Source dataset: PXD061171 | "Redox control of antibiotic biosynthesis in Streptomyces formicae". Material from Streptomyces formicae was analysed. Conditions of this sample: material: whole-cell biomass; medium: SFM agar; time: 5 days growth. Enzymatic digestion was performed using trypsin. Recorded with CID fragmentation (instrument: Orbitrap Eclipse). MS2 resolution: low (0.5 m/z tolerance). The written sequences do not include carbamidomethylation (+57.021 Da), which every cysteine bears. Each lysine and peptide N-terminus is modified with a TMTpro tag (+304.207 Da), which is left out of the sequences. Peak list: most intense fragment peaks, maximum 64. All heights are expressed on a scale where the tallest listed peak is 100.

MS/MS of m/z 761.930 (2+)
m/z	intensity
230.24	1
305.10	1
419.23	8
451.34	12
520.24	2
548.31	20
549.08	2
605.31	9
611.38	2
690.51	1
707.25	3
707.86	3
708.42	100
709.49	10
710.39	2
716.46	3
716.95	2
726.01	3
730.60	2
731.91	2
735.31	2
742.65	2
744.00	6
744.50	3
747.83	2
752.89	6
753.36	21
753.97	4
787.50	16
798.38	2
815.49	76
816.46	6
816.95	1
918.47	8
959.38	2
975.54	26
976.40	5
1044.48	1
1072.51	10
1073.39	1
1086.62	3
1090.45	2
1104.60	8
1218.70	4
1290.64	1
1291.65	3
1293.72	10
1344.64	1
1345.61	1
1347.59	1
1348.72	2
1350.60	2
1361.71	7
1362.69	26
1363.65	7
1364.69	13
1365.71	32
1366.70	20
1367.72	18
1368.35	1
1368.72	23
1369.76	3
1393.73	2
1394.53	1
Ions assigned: 451.34 y_1, 611.38 y_2, 708.42 y_3, 918.47 y_5, 975.54 y_6, 1104.60 y_7, 419.23 b_1, 548.31 b_2, 605.31 b_3, 815.49 b_5, 1072.51 b_7, 1086.62 y_7-H2O, 798.38 b_5-NH3, 520.24 a_2, 787.50 a_5, 752.89 prec-H2O^2+, 709.49 y_3 13C, 816.46 b_5 13C, 976.40 y_6 13C, 1073.39 b_7 13C
Match: NEGPIPCK
Confidence: secure
Mods: only the fixed ones
Molecular formula: C54[13C]14H113N13[15N]4O19S
Cleavages seen: 6 of 7
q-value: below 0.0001
Protein: Peptidoglycan D,D-transpeptidase PbpA (KY5_4099c, A0A291QC99)
Protein positions: 258-265
Taxon: Streptomyces formicae
Precursor neutral mass: 1521.845 Da
Order taken from the database: P4-I5